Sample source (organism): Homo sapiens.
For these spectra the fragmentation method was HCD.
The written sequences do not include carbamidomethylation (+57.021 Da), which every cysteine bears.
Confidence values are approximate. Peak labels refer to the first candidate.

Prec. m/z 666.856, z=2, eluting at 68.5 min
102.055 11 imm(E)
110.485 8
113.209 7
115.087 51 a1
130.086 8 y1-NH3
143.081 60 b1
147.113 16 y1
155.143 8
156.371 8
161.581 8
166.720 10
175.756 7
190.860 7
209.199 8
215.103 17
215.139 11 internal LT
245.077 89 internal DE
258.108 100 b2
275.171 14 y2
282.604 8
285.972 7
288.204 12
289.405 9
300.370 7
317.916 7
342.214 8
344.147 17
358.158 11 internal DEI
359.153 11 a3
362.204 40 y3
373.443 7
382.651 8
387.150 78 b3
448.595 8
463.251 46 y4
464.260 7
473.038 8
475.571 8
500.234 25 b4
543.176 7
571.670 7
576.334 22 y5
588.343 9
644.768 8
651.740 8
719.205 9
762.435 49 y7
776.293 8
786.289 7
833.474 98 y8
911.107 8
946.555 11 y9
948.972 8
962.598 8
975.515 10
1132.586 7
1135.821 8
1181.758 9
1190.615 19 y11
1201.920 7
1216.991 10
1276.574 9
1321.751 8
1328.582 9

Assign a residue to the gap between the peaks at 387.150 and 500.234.
Measured gap 113.084 versus residue mass 113.084: a match to leucine or isoleucine (L/I).

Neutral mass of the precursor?
1331.697 Da. Working: subtract the proton mass 1.00728 from the m/z, then multiply by 2.

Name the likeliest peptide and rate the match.
[Carbamyl]-VDEIASVLTSQK 0.99

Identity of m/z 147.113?
Peak m/z 147.113 -> y1: the last residue (K), charge 1+.